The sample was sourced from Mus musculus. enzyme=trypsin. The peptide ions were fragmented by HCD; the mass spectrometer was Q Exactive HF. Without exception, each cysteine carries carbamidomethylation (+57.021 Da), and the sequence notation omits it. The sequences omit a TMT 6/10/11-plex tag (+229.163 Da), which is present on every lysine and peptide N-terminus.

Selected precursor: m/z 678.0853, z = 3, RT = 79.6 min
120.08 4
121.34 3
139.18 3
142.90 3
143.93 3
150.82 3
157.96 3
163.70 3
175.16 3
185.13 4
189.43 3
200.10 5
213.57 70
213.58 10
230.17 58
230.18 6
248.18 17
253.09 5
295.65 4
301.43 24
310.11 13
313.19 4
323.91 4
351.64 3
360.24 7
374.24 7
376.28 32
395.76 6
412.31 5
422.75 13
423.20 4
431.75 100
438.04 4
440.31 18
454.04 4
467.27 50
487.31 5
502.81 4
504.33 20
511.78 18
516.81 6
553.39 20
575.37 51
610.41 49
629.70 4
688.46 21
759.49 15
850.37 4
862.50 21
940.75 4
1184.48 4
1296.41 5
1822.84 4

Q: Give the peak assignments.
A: 376.28 y1, 504.33 y2, 575.37 y3, 688.46 y4, 759.49 y5, 440.31 b2, 553.39 b3, 610.41 b4, 374.24 b5 2+, 862.50 b6, 431.75 b6 2+, 467.27 b7 2+, 516.81 b8 2+, 487.31 y2-NH3, 422.75 b6-H2O 2+, 412.31 a2, 185.13 internal AL, 200.10 internal QA, 253.09 internal HD, 310.11 internal GHD, 313.19 internal IQA, 423.20 internal LGHD, 230.17 intact tag

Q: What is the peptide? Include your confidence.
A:
#1 PLLGHDAVIQALAQK 0.99

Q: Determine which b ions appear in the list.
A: b2, b3, b4, b5, b6, b7 and b8.

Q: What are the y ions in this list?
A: y1, y2, y3, y4 and y5.

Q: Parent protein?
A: Calmodulin-regulated spectrin-associated protein 2 (Camsap2, Q8C1B1), residues 96 to 110.

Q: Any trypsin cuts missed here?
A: No missed cleavages.